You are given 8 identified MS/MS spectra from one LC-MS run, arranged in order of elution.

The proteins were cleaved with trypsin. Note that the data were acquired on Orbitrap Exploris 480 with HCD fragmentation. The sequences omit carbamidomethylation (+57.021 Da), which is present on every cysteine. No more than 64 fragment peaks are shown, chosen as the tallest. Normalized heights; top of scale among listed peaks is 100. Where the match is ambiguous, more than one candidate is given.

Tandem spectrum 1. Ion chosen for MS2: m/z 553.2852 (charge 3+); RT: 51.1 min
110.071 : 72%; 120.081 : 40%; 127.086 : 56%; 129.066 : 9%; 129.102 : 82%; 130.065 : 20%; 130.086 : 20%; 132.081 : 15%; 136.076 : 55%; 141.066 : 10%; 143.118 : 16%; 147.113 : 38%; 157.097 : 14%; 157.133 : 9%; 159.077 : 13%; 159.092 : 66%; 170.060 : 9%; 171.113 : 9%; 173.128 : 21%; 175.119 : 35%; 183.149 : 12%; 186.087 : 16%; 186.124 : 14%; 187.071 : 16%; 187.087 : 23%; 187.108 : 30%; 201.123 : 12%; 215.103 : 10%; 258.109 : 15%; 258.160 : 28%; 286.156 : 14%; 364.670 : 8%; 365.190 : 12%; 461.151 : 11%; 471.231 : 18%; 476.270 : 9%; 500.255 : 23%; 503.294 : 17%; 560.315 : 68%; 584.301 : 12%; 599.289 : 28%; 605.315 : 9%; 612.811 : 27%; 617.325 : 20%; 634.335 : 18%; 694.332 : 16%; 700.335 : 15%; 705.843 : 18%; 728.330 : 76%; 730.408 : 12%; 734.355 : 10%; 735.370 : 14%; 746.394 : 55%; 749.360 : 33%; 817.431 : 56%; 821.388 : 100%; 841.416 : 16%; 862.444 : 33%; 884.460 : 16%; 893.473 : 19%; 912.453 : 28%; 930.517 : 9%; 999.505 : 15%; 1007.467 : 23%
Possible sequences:
1. RGEQQEIAWGSQIR (firm, 99%)
Elemental formula: C70H112N24O23; Peptide ends: one end was not made by the enzyme; Order not shown by the fragments: R1-Q4, S11-I13
Fragment ions: 728.33 [b6], 560.32 [y5], 159.09 [W immonium], 817.43 [y7], 746.39 [y6], 175.12 [y1], 912.45 [b8], 599.29 [b5], 471.23 [b4], 503.29 [y4], 884.46 [a8], 841.42 [b7], 700.34 [a6], 365.19 [y6-NH3²⁺], 930.52 [y8], 364.67 [b6²⁺]

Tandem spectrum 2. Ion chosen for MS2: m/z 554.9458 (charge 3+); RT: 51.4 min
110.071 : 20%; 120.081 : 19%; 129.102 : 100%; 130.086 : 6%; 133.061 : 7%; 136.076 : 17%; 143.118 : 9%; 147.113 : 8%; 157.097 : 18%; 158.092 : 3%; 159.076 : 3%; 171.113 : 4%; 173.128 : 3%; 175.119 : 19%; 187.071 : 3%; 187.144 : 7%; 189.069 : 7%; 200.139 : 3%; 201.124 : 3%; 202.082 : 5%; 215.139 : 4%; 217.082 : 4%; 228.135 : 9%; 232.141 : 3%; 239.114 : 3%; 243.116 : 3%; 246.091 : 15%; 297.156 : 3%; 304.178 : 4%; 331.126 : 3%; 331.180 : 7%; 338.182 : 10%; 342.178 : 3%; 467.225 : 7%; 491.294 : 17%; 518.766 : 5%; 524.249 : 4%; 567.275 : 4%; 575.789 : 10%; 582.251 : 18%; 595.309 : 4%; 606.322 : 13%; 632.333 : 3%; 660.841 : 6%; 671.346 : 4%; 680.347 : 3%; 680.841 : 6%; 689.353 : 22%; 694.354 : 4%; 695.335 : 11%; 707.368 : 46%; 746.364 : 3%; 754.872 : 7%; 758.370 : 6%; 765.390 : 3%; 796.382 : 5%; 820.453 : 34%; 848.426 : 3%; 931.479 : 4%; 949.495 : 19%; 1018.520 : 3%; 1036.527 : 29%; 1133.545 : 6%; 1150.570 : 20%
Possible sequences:
1. GEVHTIGATTLDEYR picked at isotope +1 (firm, 99%)
Elemental formula: C71H112N20O26; Order not shown by the fragments: G1-E2, V3-T5, I6-G7
Fragment ions: 110.07 [H immonium], 175.12 [y1], 582.25 [y4], 136.08 [Y immonium], 695.34 [y5], 338.18 [y2], 467.23 [y3], 796.38 [y6], 524.25 [b5], 694.35 [b7], 187.07 [b2], 159.08 [a2], 765.39 [b8], 158.09 [y1-NH3], 848.43 [b9-H2O]

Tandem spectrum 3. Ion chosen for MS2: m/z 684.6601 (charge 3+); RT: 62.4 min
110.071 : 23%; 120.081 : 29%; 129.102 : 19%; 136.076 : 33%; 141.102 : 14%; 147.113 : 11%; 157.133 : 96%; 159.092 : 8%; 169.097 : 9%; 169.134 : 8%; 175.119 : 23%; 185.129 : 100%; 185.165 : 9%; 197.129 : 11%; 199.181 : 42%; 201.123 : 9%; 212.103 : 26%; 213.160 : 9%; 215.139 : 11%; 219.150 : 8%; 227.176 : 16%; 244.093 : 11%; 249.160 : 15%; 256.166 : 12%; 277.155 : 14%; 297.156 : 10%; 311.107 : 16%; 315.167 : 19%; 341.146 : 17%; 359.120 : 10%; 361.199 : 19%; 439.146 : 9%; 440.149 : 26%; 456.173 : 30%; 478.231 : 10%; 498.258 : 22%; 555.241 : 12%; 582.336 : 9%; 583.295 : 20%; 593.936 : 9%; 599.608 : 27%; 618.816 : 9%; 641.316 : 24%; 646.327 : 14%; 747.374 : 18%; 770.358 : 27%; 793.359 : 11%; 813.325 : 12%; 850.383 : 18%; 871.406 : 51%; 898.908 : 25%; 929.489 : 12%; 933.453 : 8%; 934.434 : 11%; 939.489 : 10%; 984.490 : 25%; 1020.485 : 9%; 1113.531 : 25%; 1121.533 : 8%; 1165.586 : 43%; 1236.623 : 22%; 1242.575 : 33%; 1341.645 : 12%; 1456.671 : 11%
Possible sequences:
1. ALAPNEDVEELTEE(me)HWR (good, 90%)
Elemental formula: C89H134N24O32; Order not shown by the fragments: A1-L2
Fragment ions: 185.13 [b2], 157.13 [a2], 871.41 [y6], 1242.58 [y9], 456.17 [int PNED], 770.36 [y5], 599.61 [y14³⁺], 212.10 [int PN], 898.91 [y14²⁺], 984.49 [y7], 1113.53 [y8], 641.32 [y4], 175.12 [y1], 110.07 [H immonium], 498.26 [y3], 361.20 [y2], 850.38 [y13²⁺], 341.15 [int PNE], 141.10 [int AP-CO], 555.24 [int PNEDV], 256.17 [b3], 1341.65 [y10], 244.09 [int NE], 197.13 [int LT-H2O], 215.14 [int LT], 793.36 [y12²⁺], 934.43 [y15²⁺], 1456.67 [y11], 359.12 [int NED], 169.10 [int AP], 159.09 [W immonium]

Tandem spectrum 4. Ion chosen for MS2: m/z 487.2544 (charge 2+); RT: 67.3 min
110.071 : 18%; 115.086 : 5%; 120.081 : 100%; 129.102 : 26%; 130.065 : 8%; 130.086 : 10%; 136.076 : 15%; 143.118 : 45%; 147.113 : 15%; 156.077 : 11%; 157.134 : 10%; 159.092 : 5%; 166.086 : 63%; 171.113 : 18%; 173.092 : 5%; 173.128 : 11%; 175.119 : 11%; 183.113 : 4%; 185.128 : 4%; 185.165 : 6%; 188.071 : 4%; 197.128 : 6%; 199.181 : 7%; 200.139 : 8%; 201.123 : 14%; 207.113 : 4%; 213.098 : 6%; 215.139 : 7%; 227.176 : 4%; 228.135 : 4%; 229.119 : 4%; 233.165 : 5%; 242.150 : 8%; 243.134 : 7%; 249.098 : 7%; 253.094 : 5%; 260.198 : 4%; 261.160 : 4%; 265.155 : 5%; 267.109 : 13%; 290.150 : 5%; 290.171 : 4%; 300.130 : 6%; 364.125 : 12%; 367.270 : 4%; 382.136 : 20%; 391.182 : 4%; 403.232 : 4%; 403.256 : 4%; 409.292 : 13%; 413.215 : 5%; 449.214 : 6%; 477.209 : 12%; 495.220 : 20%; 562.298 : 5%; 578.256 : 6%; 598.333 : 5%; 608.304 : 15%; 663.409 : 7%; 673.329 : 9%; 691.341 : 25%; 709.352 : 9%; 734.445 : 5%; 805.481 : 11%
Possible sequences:
1. EHDLLTVF (firm, 99%)
Elemental formula: C45H68N10O14; Peptide ends: one end was not made by the enzyme; Order not shown by the fragments: E1-H2
Fragment ions: 120.08 [F immonium], 166.09 [y1], 691.34 [b6-H2O], 495.22 [b4], 382.14 [b3], 110.07 [H immonium], 608.30 [b5], 201.12 [int TV], 267.11 [b2], 364.13 [b3-H2O], 477.21 [b4-H2O], 173.13 [int TV-CO], 709.35 [b6], 215.14 [int LT], 249.10 [b2-H2O], 199.18 [int LL-CO], 197.13 [int LT-H2O], 265.16 [y2], 253.09 [int HD], 229.12 [int DL], 183.11 [int TV-H2O], 227.18 [int LL]

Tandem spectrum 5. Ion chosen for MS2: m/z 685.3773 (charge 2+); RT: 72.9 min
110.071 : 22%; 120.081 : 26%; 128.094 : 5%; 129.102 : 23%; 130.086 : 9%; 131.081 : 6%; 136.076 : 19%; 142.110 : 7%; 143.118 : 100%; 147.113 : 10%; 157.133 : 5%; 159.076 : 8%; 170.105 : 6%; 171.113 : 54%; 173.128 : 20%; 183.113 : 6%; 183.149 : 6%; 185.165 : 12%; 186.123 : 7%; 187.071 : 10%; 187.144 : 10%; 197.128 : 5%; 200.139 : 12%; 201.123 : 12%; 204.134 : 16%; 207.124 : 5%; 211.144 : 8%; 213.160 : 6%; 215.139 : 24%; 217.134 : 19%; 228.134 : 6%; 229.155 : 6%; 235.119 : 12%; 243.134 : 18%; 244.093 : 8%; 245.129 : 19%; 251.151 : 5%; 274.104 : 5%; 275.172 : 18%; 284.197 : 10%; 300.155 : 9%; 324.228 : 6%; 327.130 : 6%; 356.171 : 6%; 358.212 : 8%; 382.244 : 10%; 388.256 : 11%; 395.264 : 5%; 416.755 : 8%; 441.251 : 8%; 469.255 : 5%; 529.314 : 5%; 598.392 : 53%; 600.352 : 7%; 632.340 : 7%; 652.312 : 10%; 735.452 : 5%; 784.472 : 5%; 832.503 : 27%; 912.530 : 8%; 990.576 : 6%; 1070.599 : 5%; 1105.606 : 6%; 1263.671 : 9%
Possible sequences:
1. LGEGTGAAIAFHLL (firm, 99%)
Elemental formula: C63H100N16O18; Peptide ends: one end was not made by the enzyme; Order not shown by the fragments: L1-G2, G4-T5, G6-A7, A8-I9, H12-L14
Fragment ions: 143.12 [a2], 171.11 [b2], 120.08 [F immonium], 110.07 [H immonium], 382.24 [y3], 300.16 [b3], 912.53 [y9], 244.09 [int GEG], 600.35 [y5], 356.17 [int AFH], 784.47 [y7], 529.31 [y4], 1070.60 [y11], 469.26 [int IAFH]

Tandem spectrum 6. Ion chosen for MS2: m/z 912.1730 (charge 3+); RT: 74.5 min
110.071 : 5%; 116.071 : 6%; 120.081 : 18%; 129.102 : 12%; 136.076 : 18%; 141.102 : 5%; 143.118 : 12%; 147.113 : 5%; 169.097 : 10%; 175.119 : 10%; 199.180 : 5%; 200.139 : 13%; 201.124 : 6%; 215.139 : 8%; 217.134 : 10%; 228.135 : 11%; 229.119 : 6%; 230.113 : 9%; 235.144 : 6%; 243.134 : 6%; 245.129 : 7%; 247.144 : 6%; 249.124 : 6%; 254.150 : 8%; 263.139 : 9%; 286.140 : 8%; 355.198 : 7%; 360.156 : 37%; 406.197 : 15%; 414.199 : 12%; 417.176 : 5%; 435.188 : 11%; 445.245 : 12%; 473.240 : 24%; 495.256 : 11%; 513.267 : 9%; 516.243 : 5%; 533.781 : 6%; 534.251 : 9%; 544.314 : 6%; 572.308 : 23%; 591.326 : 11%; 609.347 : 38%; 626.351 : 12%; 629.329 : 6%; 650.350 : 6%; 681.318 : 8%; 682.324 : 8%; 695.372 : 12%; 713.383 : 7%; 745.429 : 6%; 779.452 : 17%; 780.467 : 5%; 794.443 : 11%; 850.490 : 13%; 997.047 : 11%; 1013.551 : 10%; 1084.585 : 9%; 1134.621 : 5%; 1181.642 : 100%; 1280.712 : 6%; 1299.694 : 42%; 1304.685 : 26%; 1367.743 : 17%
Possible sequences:
1. GIPFDIVPGVTSAISVPAYAGIPVTHR (good, 90%)
Elemental formula: C127H200N32O35; Peptide ends: one end was not made by the enzyme; Order not shown by the fragments: G1-V7, P8-S15, G21-I22, P23-H26
Fragment ions: 1181.64 [y11], 609.35 [y5], 360.16 [int PFD], 473.24 [int IPFD], 572.31 [int PFDIV], 136.08 [Y immonium], 120.08 [F immonium], 779.45 [y7], 1367.74 [parent²⁺], 850.49 [y8], 143.12 [a2], 997.05 [y20²⁺], 591.33 [y11²⁺], 1013.55 [y9], 175.12 [y1], 513.27 [int PGVTSA], 1084.59 [y10], 254.15 [int VPG], 355.20 [int PGVT], 1280.71 [y12], 110.07 [H immonium]

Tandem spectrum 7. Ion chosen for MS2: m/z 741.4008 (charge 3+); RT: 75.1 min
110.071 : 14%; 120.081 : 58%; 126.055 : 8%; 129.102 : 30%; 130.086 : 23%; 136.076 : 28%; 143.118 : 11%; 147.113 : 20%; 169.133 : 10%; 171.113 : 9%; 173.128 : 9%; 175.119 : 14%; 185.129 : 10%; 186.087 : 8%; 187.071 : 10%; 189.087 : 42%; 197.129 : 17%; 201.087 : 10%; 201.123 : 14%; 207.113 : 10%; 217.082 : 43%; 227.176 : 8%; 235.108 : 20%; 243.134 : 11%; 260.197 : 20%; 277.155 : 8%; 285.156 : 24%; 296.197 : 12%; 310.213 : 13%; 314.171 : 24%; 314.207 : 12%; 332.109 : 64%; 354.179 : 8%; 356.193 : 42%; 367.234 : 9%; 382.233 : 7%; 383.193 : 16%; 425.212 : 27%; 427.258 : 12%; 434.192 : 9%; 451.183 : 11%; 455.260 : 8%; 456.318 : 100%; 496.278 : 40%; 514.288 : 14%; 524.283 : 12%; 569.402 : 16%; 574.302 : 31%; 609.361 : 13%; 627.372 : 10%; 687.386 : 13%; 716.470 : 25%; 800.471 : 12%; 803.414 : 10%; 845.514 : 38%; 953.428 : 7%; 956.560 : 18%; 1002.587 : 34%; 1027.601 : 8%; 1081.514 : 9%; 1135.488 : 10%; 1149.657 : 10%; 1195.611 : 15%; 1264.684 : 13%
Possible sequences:
1. EGLPTTDPQAALAGVLLPMAGAK picked at isotope +1 (good, 90%)
Elemental formula: C98H165N25O31S; Order not shown by the fragments: E1-G2, L3-A11, G14-V15, P18-A22
Fragment ions: 574.30 [y6], 129.10 [y1-H2O], 130.09 [y1-NH3], 147.11 [y1], 956.56 [y10], 201.12 [y2-NH3], 687.39 [y7], 800.47 [y8], 187.07 [b2], 1081.51 [b11], 1027.60 [y11]

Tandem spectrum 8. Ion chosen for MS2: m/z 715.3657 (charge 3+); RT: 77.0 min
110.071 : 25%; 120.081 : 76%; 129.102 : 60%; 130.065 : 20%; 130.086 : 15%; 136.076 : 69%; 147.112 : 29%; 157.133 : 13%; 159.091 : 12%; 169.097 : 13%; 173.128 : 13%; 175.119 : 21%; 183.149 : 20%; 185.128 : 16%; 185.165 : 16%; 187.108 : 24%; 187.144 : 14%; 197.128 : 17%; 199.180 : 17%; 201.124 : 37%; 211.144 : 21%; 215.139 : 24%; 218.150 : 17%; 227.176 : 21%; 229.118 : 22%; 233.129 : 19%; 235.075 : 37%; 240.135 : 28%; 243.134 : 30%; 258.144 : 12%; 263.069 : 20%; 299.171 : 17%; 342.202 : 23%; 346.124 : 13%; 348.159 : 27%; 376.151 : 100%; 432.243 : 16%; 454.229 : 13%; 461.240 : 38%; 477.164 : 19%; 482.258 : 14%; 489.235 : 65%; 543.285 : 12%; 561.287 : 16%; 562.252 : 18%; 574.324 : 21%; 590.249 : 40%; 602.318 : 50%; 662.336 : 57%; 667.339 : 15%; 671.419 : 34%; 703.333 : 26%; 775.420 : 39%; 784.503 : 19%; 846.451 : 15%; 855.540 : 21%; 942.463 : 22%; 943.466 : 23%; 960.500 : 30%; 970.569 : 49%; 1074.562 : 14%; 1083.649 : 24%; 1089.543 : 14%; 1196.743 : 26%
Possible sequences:
1. DVDM(ox)LIPAALENAITEDVAK (firm, 99%)
Elemental formula: C92H154N22O34S; Peptide ends: one end was not made by the enzyme; Order not shown by the fragments: D1-M4, P7-A9, D17-V18
Fragment ions: 376.15 [int DM(ox)L], 489.24 [int DM(ox)LI], 129.10 [y1-H2O], 662.34 [y6], 590.25 [b5], 775.42 [y7], 201.12 [y2-NH3], 960.50 [y9], 147.11 [y1], 240.14 [int PAA], 703.33 [b6], 187.11 [a2], 943.47 [y9-NH3], 942.46 [b9], 477.16 [b4], 562.25 [a5], 299.17 [int NAI], 218.15 [y2], 432.24 [y4], 561.29 [y5], 846.45 [y8], 130.09 [y1-NH3], 1089.54 [y10], 482.26 [int PAALE], 346.12 [int TED]